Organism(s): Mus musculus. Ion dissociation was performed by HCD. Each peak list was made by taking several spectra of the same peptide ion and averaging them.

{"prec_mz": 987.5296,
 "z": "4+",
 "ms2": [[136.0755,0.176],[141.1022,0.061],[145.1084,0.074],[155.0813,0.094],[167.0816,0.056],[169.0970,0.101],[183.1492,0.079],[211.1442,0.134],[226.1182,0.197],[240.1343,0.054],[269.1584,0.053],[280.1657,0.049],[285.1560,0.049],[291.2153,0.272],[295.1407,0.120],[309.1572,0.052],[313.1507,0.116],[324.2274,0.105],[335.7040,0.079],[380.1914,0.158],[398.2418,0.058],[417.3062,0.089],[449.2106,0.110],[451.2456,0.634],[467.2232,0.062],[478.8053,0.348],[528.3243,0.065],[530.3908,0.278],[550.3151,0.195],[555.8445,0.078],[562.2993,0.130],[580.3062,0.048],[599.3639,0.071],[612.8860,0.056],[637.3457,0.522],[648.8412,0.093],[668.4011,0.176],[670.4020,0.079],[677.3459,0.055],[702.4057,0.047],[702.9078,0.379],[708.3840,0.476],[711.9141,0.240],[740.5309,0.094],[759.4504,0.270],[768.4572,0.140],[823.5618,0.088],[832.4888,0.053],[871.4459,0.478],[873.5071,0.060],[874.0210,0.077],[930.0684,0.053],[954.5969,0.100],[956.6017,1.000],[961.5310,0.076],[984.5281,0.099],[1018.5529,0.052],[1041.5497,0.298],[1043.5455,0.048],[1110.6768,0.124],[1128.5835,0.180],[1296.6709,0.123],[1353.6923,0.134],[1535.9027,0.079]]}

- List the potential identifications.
  [+144.1021]-K[+144.1021]LPLTDPGPQSLPLLLS[+79.9663]PTQEGPASGLYASVC[+57.0215]K[+144.1021]
Posterior probability: 90%
Could also be: [+144.1021]-K[+144.1021]LPLTDPGPQSLPLLLSPT[+79.9663]QEGPASGLYASVC[+57.0215]K[+144.1021] - 10%
Too few site-determining ions to place the modification firmly.

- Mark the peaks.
  immonium Y at 136.0755; internal PA-CO at 141.1022; cleaved tag at 145.1084; internal PG at 155.0813; internal PA at 169.0970; internal LP-CO at 183.1492; internal LP at 211.1442; internal PQ at 226.1182; y_1 at 291.2153; internal PQS-H2O at 295.1407; internal PQS at 313.1507; internal LPL at 324.2274; internal PGPQ at 380.1914; b_1 at 417.3062; y_2 at 451.2456; internal PGPQS at 467.2232; b_6^2+ at 478.8053; b_2 at 530.3908; y_3 at 550.3151; b_8^2+ at 555.8445; internal PGPQSL at 580.3062; y_4 at 637.3457; y_11^2+ at 648.8412; b_10^2+ at 668.4011; y_12^2+ at 677.3459; b_11-H2O^2+ at 702.9078; y_5 at 708.3840; b_11^2+ at 711.9141; b_4 at 740.5309; b_12-H2O^2+ at 759.4504; b_12^2+ at 768.4572; b_5-H2O at 823.5618; y_6 at 871.4459; b_15^2+ at 930.0684; b_6 at 956.6017; y_7 at 984.5281; y_8 at 1041.5497; b_8 at 1110.6768; y_9 at 1128.5835; y_11 at 1296.6709; y_12 at 1353.6923; b_12 at 1535.9027

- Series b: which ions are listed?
  b1, b2, b4, b6, b8, b10, b11, b12 and b15.

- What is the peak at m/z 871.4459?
  The ion y_6 accounts for m/z 871.4459: the last 6 residues (YASVCK), charge 1+.

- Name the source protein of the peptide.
  Docking protein 3 (Dok3, Q9QZK7), residues 298 to 330.

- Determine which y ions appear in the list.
  y1, y2, y3, y4, y5, y6, y7, y8, y9, y11 and y12.